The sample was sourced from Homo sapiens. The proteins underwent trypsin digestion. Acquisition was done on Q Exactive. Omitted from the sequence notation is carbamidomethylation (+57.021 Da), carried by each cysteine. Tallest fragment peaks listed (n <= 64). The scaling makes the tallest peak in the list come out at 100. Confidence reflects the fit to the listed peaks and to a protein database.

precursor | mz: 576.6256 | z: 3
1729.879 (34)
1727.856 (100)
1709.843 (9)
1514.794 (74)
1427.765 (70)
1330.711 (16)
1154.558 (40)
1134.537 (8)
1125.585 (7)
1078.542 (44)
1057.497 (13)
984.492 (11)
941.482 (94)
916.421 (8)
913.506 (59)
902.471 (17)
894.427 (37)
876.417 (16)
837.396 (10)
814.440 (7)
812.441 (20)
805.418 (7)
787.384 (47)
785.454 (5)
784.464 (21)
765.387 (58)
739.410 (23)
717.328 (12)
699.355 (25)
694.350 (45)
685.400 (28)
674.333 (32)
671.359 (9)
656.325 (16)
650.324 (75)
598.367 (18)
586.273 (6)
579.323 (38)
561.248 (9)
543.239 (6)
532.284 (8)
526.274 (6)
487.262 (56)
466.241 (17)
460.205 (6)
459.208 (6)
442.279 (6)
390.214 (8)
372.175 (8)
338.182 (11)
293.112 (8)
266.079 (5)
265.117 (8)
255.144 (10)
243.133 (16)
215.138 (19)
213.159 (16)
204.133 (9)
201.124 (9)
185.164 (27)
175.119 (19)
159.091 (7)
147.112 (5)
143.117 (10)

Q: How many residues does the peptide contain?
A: It has 14 residues.

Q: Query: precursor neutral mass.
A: Subtract 1.00728 from the m/z and multiply the result by 3: 1726.855 Da.

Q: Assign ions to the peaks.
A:
Imm-W: 159.091
y(1): 175.119
y(2)-NH3: 255.144
y(5): 487.262
b(4): 586.273
y(6): 650.324
a(5): 671.359
b(5): 699.355
y(7): 787.384
b(6): 812.441
y(8): 916.421
b(7): 941.482
b(8): 1078.542
precursor: 1727.856

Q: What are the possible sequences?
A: WRENLLEHYGGTPR, 99%

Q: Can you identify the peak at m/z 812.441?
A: Peak at m/z 812.441, assigned b(6): the first 6 residues (WRENLL), charge 1+.

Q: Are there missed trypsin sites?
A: The sequence shows 1: after R2.

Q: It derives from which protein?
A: Nidogen-2 (NID2, Q14112), residues 1022 to 1035.

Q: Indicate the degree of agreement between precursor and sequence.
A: Error in ppm: +0.6 (calculated m/z 576.6253).